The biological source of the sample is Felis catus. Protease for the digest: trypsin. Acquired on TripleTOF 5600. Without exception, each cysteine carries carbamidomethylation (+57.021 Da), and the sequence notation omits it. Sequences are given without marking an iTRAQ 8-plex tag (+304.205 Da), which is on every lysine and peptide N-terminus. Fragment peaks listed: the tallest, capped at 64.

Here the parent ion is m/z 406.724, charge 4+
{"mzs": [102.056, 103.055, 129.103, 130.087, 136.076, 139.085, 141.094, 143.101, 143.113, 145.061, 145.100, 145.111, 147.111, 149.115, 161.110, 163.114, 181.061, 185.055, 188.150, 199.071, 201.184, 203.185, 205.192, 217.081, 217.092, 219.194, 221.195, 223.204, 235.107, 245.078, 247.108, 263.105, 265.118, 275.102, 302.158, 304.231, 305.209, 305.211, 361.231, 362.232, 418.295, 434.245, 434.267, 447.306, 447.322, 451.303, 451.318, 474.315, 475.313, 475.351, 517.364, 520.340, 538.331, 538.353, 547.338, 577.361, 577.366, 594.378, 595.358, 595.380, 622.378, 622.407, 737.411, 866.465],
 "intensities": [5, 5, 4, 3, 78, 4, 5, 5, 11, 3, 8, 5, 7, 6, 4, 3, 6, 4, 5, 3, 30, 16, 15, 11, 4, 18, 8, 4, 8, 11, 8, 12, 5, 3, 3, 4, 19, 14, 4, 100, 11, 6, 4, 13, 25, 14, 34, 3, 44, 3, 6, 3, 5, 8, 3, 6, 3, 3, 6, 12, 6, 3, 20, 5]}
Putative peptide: GLFDEYGSK
Certainty: 99%
Modified residues: only the fixed ones
Formula: C60[13C]14H114N16[15N]2O22
Share of listed intensity explained: 53%
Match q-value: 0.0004
Protein match: Histidine kinase/HSP90-like ATPase domain-containing protein (HSP90B1, A0ABI7Y6C6)
Observed mass: 1622.867 Da
Order taken from the database: none
Fragment annotation: y1 (451.318); y2 (538.353); y3 (595.380); b1 (362.232); b2 (475.313); b3 (622.378); b4 (737.411); b5 (866.465); y2-H2O (520.340); y3-H2O (577.361); a2 (447.322); internal GS (145.061); internal DE-CO (217.081); internal DE (245.078); imm(E) (102.056); imm(Y) (136.076); intact tag (305.211)